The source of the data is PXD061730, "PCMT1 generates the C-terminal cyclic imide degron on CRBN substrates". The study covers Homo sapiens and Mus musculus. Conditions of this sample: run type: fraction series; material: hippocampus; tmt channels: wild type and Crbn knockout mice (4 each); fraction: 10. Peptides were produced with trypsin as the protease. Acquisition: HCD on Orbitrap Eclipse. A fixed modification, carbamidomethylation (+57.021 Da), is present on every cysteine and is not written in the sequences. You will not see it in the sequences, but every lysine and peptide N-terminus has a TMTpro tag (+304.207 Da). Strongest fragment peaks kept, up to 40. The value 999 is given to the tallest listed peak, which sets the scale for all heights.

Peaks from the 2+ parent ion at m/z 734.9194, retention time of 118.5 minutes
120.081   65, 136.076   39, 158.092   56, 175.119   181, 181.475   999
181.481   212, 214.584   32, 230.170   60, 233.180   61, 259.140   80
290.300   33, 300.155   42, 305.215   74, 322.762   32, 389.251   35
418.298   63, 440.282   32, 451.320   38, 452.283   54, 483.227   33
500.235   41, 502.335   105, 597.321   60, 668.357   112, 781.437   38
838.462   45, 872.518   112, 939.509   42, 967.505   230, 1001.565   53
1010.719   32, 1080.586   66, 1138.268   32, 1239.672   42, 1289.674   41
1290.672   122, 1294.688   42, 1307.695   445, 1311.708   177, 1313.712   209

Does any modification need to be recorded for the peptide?
No.

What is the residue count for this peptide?
It contains 10 residues.

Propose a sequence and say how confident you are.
{"YEALGEIITR": "near certain"}

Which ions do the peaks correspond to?
  175.119 y1
  389.251 y3
  502.335 y4
  872.518 y8
  1001.565 y9
  597.321 b2
  668.357 b3
  781.437 b4
  838.462 b5
  967.505 b6
  1080.586 b7
  158.092 y1-17
  259.140 y2-17
  440.282 a1
  939.509 a6
  300.155 int. LGE
  136.076 Imm-Y
  305.215 whole tag

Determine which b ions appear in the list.
b2, b3, b4, b5, b6 and b7.

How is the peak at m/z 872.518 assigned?
The m/z 872.518 peak is y8, meaning the last 8 residues (ALGEIITR), charge 1+.

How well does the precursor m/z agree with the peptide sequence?
The theoretical value, m/z 734.9202, yields a relative error of -1.0 ppm.

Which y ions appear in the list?
y1, y3, y4, y8 and y9.